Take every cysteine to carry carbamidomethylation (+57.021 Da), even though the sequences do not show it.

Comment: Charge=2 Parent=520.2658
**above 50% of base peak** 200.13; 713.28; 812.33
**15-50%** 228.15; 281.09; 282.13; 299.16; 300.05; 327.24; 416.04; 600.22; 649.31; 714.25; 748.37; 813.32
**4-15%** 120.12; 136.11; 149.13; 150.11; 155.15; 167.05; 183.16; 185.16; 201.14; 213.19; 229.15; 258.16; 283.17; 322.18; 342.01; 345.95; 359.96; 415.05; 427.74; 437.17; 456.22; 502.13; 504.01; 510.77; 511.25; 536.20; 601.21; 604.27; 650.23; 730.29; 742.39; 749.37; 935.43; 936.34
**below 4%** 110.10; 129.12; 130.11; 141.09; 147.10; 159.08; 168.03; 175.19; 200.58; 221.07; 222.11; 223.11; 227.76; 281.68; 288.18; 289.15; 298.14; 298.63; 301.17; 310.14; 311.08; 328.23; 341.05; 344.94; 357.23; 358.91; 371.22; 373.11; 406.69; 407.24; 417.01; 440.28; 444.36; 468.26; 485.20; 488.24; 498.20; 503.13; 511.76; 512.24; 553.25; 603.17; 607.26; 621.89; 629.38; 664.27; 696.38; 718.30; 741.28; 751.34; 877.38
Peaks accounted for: 175.19 -> y1, 322.18 -> y2, 437.17 -> y3, 600.22 -> y4, 713.28 -> y5, 812.33 -> y6, 228.15 -> b2, 327.24 -> b3, 440.28 -> b4, 310.14 -> b3-NH3, 200.13 -> a2, 299.16 -> a3, 136.11 -> imm(Y), 601.21 -> y4 M+1, 714.25 -> y5 M+1, 813.32 -> y6 M+1
Peptide: NIVLYDM[+15.9949]R, confident
Chemical formula: C45H74N12O14S
Calculated monoisotopic mass: 1038.5168 Da
Matched intensity: 51%
Backbone bonds with an ion: 6 of 7
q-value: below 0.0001
Source protein: DDB1- and CUL4-associated factor 13 (Dcaf13, Q6PAC3)
Species: Mus musculus
Stretches of unproven order: N1-I2

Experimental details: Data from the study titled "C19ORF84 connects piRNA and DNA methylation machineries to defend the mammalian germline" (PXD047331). Organism(s): Mus musculus. Proteolysis: trypsin. The spectra come from Orbitrap Fusion Lumos, and fragmentation was by HCD. Low-resolution MS/MS; allow 0.5 m/z on fragment masses.